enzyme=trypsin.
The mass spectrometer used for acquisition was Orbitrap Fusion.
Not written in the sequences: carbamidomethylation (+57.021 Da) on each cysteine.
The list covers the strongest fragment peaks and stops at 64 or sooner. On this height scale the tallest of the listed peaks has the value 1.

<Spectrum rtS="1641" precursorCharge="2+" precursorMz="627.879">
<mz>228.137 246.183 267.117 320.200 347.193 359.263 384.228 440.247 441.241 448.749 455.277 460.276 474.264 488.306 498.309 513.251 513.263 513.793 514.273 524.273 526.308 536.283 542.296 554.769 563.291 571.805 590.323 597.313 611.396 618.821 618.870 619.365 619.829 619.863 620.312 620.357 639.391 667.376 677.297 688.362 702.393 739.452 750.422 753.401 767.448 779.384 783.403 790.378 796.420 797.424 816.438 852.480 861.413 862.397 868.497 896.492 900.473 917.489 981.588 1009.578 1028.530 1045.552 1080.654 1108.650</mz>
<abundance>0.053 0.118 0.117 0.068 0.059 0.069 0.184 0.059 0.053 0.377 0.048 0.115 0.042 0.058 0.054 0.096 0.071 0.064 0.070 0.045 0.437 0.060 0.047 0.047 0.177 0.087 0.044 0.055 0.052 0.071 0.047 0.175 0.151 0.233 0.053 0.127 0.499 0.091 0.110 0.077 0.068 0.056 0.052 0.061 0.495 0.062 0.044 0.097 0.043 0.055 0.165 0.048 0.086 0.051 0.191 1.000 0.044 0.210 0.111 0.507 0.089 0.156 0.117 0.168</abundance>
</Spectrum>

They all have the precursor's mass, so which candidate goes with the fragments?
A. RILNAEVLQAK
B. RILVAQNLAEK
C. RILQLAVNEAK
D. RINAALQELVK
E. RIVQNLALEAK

D
Compare the matched b and y ions: 2 for A, 3 for B, 2 for C, 11 for D and 3 for E.

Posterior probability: 99%
Annotation: y(2)+ 246.183, b(6)++ 320.200, y(3)+ 359.263, b(8)++ 448.749, y(4)+ 488.306, a(5)+ 498.309, b(5)+ 526.308, a(6)+ 611.396, precursor-H2O++ 618.870, precursor-NH3++ 619.365, precursor-NH3++ iso1 619.863, b(6)+ 639.391, a(7)+ 739.452, b(7)-NH3+ 750.422, b(7)+ 767.448, a(8)+ 868.497, b(8)+ 896.492, b(9)+ 1009.578, a(10)+ 1080.654, b(10)+ 1108.650